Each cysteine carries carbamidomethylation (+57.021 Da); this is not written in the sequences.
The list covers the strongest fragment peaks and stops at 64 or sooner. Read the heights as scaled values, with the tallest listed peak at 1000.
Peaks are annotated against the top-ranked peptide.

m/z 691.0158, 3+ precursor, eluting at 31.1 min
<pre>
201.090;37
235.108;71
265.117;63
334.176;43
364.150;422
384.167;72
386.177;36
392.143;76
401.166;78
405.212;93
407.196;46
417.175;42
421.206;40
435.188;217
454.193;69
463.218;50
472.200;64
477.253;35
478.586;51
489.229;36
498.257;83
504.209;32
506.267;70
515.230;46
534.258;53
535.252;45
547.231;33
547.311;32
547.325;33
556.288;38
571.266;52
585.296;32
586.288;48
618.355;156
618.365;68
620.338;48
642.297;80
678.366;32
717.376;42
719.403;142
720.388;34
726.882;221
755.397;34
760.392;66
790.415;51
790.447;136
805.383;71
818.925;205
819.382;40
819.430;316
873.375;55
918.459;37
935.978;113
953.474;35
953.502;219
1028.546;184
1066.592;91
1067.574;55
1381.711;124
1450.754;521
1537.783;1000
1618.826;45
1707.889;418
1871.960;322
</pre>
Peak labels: y5 547.33 | y6 618.36 | y7 719.40 | y8 790.45 | y9 953.50 | y9++ 477.25 | y10 1066.59 | y14 1450.75 | y15 1537.78 | y16++ 818.93 | y17 1707.89 | y18++ 935.98 | b2 201.09 | b3 364.15 | b4 435.19 | b5 534.26 | y14-NH3++ 717.38 | y15-H2O++ 760.39 | y16-H2O 1618.83 | b4-H2O 417.18 | YA internal 235.11 | YAV internal 334.18 | SPDT internal 401.17 | YAVS internal 421.21 | EYAV internal 463.22 | PDTAI internal 498.26 | y16++ isotope 819.43
Matches:
1. AEYAVSPDTAIYATATGNKK (0.99)
Modified residues: none; Precursor mass error: -0.7 ppm; Explained intensity: 65%; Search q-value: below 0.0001; From protein: Beta-barrel porin type 2 (CCNA_00162, A0A0H3C3X1); Order taken from the database: A1-E2, P7-A10, T16-K20

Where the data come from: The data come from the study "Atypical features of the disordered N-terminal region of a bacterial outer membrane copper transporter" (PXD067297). The biological material was derived from Caulobacter vibrioides NA1000. Sample conditions: strain: NA1000; medium: PYE. Peptides were generated by digestion with trypsin. These spectra were measured on timsTOF Pro.